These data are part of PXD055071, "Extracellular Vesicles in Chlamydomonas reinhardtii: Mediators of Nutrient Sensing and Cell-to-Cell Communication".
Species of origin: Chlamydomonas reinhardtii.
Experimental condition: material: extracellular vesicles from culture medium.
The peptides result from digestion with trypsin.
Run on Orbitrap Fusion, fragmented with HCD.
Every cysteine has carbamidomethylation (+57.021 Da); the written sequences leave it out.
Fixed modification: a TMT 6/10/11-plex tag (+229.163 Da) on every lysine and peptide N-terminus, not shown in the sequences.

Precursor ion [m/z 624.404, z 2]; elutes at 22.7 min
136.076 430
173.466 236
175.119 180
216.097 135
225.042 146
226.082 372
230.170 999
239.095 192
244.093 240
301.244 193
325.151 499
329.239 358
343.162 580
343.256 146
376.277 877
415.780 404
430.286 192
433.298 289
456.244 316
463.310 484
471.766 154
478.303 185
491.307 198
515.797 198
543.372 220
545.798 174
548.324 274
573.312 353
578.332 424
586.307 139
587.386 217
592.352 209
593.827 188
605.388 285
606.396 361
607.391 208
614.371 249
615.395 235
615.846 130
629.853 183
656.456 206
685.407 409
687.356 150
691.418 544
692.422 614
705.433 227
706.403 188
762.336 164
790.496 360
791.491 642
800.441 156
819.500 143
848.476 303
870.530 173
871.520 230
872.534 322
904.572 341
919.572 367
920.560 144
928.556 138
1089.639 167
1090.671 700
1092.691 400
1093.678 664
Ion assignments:
376.277 → y1
491.307 → y2
592.352 → y3
705.433 → y4
919.572 → y6
329.239 → b1
430.286 → b2
543.372 → b3
656.456 → b4
872.534 → b6
301.244 → a1
615.395 → precursor-18(2+)
230.170 → tag ion
Putative peptide: VTILTDK
Posterior probability: 99%
Modifications: only the fixed ones
Monoisotopic mass: 1246.7902 Da
Matched intensity: 23%
Cleavages seen: 6 of 6
Neutral mass: 1246.793 Da
Order not shown by the fragments: none